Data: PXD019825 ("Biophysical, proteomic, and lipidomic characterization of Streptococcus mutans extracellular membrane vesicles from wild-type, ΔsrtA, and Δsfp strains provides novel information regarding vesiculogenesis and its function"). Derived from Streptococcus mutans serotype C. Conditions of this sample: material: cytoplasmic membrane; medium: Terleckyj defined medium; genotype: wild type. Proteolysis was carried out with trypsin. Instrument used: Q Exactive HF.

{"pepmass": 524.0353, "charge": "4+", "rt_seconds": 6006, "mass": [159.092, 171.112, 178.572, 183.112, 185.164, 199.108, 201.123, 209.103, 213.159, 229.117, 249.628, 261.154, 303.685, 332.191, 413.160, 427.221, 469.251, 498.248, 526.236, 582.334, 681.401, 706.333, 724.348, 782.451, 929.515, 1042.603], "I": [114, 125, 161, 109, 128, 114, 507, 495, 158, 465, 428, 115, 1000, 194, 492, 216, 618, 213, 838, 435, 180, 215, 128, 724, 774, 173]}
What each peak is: 261.154 -> y3 +GGK; 332.191 -> y4 +A; 469.251 -> y5 +H; 582.334 -> y6 +L; 681.401 -> y7 +V; 782.451 -> y8 +T; 929.515 -> y9 +F; 1042.603 -> y10 +I; 209.103 -> b2 +HA; 178.572 -> b3++ +M[Oxidation]; 413.160 -> b4 +G; 526.236 -> b5 +I; 724.348 -> b7 +PT; 706.333 -> b7-H2O; 498.248 -> a5; 171.112 -> internal GI; 183.112 -> internal TV-H2O; 185.164 -> internal VI-CO; 199.108 -> internal PT; 201.123 -> internal TV; 213.159 -> internal VI; 229.117 -> internal VE; 427.221 -> internal PTVE
Best match: HAM[Oxidation]GIPTVEVIFTVLHAGGK
Reliability: 0.99
Monoisotopic mass: 2092.1139 Da
Precursor mass error: -0.9 ppm
Explained intensity: 83%
Backbone bonds with an ion: 13 of 19
Protein match: DNA topoisomerase 4 subunit B (parE, A0AAX1K4A9)
Taxon: Streptococcus mutans
Measured neutral mass: 2092.112 Da
Residues the ladder does not order: H1-A2, P6-T7, V8-V10, G18-K20